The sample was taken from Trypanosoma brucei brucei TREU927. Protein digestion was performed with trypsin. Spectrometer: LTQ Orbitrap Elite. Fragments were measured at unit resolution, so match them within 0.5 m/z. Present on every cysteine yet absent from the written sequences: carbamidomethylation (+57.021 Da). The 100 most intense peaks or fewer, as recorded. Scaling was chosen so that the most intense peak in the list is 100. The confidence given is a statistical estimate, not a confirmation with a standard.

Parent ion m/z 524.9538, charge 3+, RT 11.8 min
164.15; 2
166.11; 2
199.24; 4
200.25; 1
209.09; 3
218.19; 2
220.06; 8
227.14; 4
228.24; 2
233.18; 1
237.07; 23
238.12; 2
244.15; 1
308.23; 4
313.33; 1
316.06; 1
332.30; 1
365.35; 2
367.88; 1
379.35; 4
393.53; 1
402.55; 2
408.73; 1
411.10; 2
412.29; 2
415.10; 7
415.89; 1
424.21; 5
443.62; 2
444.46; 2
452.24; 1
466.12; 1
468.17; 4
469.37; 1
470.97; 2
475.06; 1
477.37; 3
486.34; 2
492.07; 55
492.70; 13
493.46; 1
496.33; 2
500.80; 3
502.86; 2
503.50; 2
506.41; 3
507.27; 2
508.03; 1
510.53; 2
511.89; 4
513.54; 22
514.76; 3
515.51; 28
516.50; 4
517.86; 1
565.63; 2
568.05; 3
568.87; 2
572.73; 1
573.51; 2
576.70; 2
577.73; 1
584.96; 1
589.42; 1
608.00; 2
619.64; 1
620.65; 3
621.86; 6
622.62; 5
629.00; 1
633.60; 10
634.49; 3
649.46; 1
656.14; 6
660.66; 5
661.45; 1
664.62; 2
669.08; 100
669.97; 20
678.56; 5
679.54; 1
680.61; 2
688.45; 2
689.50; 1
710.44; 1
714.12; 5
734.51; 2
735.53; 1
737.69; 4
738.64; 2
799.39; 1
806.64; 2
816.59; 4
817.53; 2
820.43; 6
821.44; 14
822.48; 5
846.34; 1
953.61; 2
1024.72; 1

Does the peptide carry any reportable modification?
None to report.

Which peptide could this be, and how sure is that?
VHALQAHQDELLAK
Probability: 0.99

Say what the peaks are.
y5 = 573.51 | y6 = 688.45 | y7 = 816.59 | y8 = 953.61 | y8²⁺ = 477.37 | y10²⁺ = 576.70 | y11²⁺ = 633.60 | y12²⁺ = 669.08 | y13²⁺ = 737.69 | b2 = 237.07 | b3 = 308.23 | b9²⁺ = 500.80 | b11²⁺ = 621.86 | b12²⁺ = 678.56 | b13²⁺ = 714.12 | b2-NH3 = 220.06 | a2 = 209.09 | y13³⁺ or b9-H2O²⁺ = 492.07 | y7+i = 817.53